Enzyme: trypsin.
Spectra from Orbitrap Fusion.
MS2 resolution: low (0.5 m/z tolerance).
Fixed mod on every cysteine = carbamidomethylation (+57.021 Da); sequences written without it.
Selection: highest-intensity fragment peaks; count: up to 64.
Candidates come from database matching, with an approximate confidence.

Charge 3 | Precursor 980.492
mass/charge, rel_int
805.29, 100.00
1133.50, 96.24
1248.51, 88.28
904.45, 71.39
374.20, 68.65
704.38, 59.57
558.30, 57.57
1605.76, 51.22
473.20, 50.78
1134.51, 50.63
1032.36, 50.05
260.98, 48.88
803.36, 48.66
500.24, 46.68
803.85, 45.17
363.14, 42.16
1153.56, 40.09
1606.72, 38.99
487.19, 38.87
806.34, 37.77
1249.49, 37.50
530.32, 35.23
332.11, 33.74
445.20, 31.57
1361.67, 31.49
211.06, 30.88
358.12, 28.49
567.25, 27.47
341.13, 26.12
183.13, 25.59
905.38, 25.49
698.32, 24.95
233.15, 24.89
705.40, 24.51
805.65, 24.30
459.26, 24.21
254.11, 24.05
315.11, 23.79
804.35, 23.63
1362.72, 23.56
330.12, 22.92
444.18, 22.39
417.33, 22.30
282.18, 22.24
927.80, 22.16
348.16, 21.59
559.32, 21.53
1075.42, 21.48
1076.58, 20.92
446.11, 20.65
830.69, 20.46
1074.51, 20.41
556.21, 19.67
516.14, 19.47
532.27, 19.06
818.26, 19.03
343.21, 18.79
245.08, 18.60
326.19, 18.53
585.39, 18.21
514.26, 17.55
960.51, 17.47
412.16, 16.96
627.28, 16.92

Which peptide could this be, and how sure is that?
MEAPLYLALSASSPFLDTQVTGFHSTR
Match probability: 0.99

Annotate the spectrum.
m/z 260.98: b2
m/z 332.11: b3
m/z 363.14: y3
m/z 500.24: y4
m/z 514.26: a5
m/z 567.25: y10++
m/z 704.38: y6
m/z 705.40: y6 13C
m/z 803.36: y14++
m/z 805.29: y7
m/z 818.26: b7
m/z 904.45: y8
m/z 905.38: y8 13C
m/z 960.51: y18-H2O++
m/z 1032.36: y9
m/z 1133.50: y10
m/z 1134.51: y10 13C
m/z 1248.51: y11
m/z 1249.49: y11 13C
m/z 1361.67: y12
m/z 1362.72: y12 13C
m/z 1605.76: y14
m/z 1606.72: y14 13C

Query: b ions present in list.
b2, b3 and b7.